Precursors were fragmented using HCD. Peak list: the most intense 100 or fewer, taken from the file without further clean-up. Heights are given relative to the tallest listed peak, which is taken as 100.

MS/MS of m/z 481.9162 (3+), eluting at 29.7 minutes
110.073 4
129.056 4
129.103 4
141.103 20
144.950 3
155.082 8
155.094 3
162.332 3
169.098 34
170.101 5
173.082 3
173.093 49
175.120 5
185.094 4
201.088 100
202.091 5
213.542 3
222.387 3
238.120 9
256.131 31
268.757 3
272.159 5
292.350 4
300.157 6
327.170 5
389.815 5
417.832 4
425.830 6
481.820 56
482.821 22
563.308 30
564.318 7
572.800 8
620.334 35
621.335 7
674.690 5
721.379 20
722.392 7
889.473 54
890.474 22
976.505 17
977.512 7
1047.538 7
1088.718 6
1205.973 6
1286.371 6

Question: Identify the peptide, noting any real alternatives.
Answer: AEVPASPATGPGPHR, probability 99%

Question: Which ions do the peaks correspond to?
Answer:
b2 201.088
y9 889.473
a2 173.093
y6 620.334
int. PA 169.098
int. PAS 256.131
y5 563.308
y9 iso1 890.474
y7 721.379
int. PA-28 141.103
y10 976.505
int. PAS-18 238.120
int. GP 155.082
y12^2 572.800
y10 iso1 977.512
y11 1047.538
y6 iso1 621.335
b3 300.157
b2 iso1 202.091
a3 272.159
int. ASPA 327.170
y1 175.120
int. PA iso1 170.101
int. SP 185.094
imm(H) 110.073

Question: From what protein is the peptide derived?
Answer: Angiomotin (AMOT, Q4VCS5), residues 1025 to 1039.

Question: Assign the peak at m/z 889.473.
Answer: m/z 889.473 is y9: the last 9 residues (PATGPGPHR), charge 1+.

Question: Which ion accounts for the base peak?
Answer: Peak at m/z 201.088, assigned b2: the first 2 residues (AE), charge 1+.